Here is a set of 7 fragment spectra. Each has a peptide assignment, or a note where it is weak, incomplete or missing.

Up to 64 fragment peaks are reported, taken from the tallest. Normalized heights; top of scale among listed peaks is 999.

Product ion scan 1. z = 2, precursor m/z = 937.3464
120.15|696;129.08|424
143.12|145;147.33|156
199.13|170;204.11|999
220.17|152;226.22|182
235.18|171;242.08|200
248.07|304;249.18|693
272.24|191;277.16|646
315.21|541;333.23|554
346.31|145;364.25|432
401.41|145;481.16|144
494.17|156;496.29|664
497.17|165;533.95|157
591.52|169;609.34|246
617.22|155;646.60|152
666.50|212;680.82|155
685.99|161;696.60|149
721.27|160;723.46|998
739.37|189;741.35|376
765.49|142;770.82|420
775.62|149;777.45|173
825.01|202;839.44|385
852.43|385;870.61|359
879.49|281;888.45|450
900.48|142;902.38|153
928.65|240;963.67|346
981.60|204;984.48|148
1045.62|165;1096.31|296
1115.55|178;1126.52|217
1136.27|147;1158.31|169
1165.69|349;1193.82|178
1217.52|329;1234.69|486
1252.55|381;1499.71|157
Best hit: FESC[+57.0215]SS[+79.9663]DEEGGLYEGK [likely] / FESC[+57.0215]S[+79.9663]SDEEGGLYEGK [long shot]
The doubt is over which residue is modified.
Annotation (best match): 147.33 y1 | 204.11 y2 | 333.23 y3 | 496.29 y4 | 609.34 y5 | 666.50 y6 | 723.46 y7 | 852.43 y8 | 981.60 y9 | 277.16 b2 | 364.25 b3 | 129.08 y1-H2O | 315.21 y3-H2O | 1165.69 y11-H3PO4 | 1252.55 y12-H3PO4 | 1499.71 y14-H3PO4 | 346.31 b3-H2O | 249.18 a2 | 888.45 parent-H3PO4++ | 928.65 parent-H2O++ | 497.17 y4 M+1

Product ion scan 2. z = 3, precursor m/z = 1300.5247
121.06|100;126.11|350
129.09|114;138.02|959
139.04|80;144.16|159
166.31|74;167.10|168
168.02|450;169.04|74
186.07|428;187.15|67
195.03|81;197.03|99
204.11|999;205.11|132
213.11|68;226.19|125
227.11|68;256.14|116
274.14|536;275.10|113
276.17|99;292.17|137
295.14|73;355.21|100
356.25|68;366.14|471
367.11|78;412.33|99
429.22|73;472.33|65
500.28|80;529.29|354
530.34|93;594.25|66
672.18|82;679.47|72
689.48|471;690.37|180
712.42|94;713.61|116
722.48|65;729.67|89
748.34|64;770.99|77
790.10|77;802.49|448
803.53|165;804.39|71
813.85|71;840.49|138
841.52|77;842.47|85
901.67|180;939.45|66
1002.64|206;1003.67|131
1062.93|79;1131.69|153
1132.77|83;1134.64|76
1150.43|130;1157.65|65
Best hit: unidentified

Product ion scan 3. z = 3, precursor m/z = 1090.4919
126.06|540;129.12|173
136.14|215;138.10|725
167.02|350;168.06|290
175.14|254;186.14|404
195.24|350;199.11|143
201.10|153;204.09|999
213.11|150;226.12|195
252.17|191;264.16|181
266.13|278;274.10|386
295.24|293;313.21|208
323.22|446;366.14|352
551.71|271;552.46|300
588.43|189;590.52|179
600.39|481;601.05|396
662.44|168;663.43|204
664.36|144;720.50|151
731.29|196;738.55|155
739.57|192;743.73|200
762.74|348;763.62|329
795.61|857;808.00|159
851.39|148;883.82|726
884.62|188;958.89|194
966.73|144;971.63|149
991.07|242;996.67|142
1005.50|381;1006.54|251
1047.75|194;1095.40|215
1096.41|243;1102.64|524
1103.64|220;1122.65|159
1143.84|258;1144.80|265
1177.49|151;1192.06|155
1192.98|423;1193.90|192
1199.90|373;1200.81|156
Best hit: unknown

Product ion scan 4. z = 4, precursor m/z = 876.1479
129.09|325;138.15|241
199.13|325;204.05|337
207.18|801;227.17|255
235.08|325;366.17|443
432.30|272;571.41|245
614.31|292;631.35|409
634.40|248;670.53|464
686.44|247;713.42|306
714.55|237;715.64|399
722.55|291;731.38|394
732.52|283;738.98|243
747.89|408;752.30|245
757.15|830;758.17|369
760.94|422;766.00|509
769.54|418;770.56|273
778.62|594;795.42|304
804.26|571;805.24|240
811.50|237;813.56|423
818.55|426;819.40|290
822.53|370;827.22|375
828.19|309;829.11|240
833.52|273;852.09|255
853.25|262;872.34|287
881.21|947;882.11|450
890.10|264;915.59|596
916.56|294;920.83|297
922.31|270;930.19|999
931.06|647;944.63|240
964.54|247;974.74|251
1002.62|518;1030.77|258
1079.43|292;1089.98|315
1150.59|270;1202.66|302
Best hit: SFSSGLHHSLSSSESLPGS[+79.9663]PTHSLSPSPTTPC[+57.0215]R [very likely]
Mods: phosphorylation on S19 and carbamidomethylation on C32
Backbone bonds with an ion: 13 of 32
Order not shown by the fragments: S1-F2, S3-E14, P17-S19, P20-T21, S23-L24, P31-R33
Annotation: 432.30 y3 | 634.40 y5 | 731.38 y6 | 818.55 y7 | 915.59 y8 | 1002.62 y9 | 1202.66 y11 | 670.53 y12++ | 769.54 y14++ | 930.19 y17++ | 1089.98 y31+++ | 235.08 b2 | 722.55 b14++ | 766.00 b15++ | 822.53 b16++ | 1150.59 b22++ | 207.18 a2 | 853.25 y15++ or b8 | 881.21 y17-H3PO4++ or y16++ | 852.09 parent-H3PO4++++ | 819.40 y7 M+1 | 916.56 y8 M+1

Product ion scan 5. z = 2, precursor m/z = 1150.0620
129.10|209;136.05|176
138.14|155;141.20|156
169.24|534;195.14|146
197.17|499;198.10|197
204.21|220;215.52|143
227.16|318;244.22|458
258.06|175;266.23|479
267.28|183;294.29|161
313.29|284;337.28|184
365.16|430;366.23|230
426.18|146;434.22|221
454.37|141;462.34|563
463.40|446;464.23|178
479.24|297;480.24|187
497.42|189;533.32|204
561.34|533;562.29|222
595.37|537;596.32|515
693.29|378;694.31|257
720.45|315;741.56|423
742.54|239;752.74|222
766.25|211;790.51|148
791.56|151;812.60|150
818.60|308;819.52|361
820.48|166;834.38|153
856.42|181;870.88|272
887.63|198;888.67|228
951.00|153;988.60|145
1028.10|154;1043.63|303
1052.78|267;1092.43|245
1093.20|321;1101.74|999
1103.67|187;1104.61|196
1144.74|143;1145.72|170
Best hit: VPPAPVPC[+57.0215]PPPSPGPSAVPSS[+79.9663]PK [very likely] / VPPAPVPC[+57.0215]PPPSPGPSAVPS[+79.9663]SPK [long shot]
The doubt is over which residue is modified.
Mods: carbamidomethylation on C8 and phosphorylation on S21
Backbone bonds with an ion: 11 of 22
Order not shown by the fragments: V1-P2, P7-C8, P10-S12, P13-A17, P19-S21, P22-K23
Annotation (best match): 244.22 y2 | 595.37 y5 | 694.31 y6 | 1103.67 y11 | 693.29 y14++ | 741.56 y15++ | 197.17 b2 | 294.29 b3 | 365.16 b4 | 462.34 b5 | 561.34 b6 | 818.60 b8 | 129.10 y1-H2O | 227.16 y2-NH3 | 313.29 y3-H3PO4 | 834.38 y8-H2O | 169.24 a2 | 266.23 a3 | 337.28 a4 | 533.32 a6 | 790.51 a8 | 562.29 b6 M+1

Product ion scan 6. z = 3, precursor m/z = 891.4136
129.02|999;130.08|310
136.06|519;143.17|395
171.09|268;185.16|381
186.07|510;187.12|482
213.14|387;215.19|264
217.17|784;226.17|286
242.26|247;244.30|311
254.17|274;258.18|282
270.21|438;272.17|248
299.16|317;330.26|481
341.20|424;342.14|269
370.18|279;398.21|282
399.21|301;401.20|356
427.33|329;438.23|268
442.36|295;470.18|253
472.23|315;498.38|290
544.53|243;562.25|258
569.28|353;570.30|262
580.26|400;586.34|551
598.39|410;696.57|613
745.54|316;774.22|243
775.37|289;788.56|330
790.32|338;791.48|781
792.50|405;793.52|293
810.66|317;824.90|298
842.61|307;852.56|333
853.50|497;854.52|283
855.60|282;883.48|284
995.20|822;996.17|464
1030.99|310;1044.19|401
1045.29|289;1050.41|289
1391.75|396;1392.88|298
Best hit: SEIANAPDGAGSLPC[+57.0215]TELPHDLS[+79.9663]LK [near certain]
Mods: carbamidomethylation on C15 and phosphorylation on S23
Backbone bonds with an ion: 7 of 24
Order not shown by the fragments: S1-E2, P7-L13, P14-L22, S23-K25
Annotation: 427.33 y3 | 745.54 y12++ | 1044.19 y19++ | 217.17 b2 | 330.26 b3 | 401.20 b4 | 258.18 b5++ | 586.34 b6 | 242.26 y2-H2O | 442.36 y4-H3PO4 | 775.37 y6-NH3 | 791.48 y7-H3PO4 | 824.90 y15-H3PO4++ | 498.38 b5-NH3 | 569.28 b6-NH3 | 883.48 b18-H2O++ | 696.57 y19+++ or y12-H3PO4++ | 995.20 y19-H3PO4++ or y18++

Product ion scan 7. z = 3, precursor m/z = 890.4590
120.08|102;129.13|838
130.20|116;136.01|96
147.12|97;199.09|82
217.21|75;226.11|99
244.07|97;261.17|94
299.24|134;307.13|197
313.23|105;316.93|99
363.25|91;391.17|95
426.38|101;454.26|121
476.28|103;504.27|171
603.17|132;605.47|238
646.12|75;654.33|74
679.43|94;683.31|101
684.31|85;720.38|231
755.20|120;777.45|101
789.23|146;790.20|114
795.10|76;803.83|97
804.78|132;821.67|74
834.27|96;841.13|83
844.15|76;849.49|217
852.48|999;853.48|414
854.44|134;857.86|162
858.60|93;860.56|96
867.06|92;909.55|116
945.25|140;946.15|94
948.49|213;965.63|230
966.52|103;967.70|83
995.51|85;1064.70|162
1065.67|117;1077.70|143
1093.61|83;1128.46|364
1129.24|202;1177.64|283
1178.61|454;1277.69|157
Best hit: STKPSLS[+79.9663]PSKPQSSLVIPTSLFC[+57.0215]K [toss-up] / S[+79.9663]TKPSLSPSKPQSSLVIPTSLFC[+57.0215]K [long shot] / STKPS[+79.9663]LSPSKPQSSLVIPTSLFC[+57.0215]K [long shot] / ST[+79.9663]KPSLSPSKPQSSLVIPTSLFC[+57.0215]K [long shot]
The doubt is over which residue is modified.
Annotation (best match): 147.12 y1 | 307.13 y2 | 454.26 y3 | 852.48 y7 | 1064.70 y9 | 1177.64 y10 | 789.23 y14++ | 945.25 y17++ | 1093.61 b10 | 129.13 y1-H2O | 299.24 b3-H2O | 683.31 b7-H3PO4 | 995.51 b10-H3PO4 | 391.17 b7++ or b8-H3PO4++ | 803.83 b15++ or b16-H3PO4++ | 860.56 b17-H3PO4++ or b8-H2O | 948.49 b9-NH3 or y8-NH3 | 965.63 y8 or b9 | 1128.46 y20++ or y21-H3PO4++ | 857.86 parent-H3PO4+++ | 120.08 Imm-F | 853.48 y7 M+1 | 1065.67 y9 M+1

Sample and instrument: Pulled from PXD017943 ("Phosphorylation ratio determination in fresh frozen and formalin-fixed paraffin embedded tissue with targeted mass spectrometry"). Sampled organism(s): Homo sapiens. Measured on Orbitrap Fusion Lumos. Fragment m/z values are accurate only to about 0.5.